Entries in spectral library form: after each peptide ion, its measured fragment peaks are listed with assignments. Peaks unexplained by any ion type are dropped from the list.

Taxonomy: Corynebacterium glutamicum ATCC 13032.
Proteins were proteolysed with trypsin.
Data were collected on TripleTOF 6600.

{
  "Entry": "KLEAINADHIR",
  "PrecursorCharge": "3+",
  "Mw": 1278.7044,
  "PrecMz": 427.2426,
  "m_z": [110.072, 158.091, 175.121, 271.178, 288.204, 314.172, 324.131, 408.233, 425.259, 442.266, 540.292, 553.307, 611.326, 708.345, 725.367, 838.455, 909.486, 910.493],
  "intensity": [31, 48, 84, 25, 34, 26, 21, 16, 100, 18, 16, 18, 50, 24, 86, 25, 18, 21],
  "ion": ["Imm-H", "y1-NH3", "y1", "y2-NH3", "y2", "int LEA", "int ADH", "y3-NH3", "y3", "b4", "y4", "b10^2+", "y5", "y6-NH3", "y6", "y7", "y8", "y8 isotope"]
}
Confidence: 99%